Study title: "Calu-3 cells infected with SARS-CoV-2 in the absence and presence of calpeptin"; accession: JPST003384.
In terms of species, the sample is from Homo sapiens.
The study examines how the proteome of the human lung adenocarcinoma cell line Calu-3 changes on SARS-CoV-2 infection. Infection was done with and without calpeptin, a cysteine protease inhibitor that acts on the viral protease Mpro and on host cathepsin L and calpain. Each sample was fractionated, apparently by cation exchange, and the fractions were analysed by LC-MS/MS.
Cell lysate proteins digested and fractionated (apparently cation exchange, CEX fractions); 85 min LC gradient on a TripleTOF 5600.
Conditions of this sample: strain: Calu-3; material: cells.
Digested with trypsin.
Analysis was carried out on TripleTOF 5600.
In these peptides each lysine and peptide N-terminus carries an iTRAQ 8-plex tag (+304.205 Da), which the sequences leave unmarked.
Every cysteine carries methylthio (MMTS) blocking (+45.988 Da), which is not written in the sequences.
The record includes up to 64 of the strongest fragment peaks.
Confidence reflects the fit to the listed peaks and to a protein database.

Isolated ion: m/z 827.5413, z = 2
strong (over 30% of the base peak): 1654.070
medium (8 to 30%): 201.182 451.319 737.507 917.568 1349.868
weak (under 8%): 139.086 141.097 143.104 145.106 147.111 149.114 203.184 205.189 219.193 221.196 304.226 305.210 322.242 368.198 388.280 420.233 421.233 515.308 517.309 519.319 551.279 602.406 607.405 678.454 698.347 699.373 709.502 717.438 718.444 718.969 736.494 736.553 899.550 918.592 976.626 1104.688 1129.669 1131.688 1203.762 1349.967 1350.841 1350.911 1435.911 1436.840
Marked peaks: 451.319 is y1+ +K; 607.405 is y3+ +GV; 678.454 is y4+ +A; 917.568 is y7+ +PAA; 737.507 is b1+ +K; 976.626 is b4+ +PAA; 1104.688 is b6+ +AG; 1203.762 is b7+ +V; 1654.070 is prec+; 305.210 is tag ion
Best match: KPAAAGVK, 99%
Modified residues: only the fixed ones
Mass error: -1.5 ppm
Cleavages seen: 5 of 7
From protein: Histone H1.5 (H1-5, P16401)
Position in protein: 161-168
Residues whose order the peaks leave open: P2-A4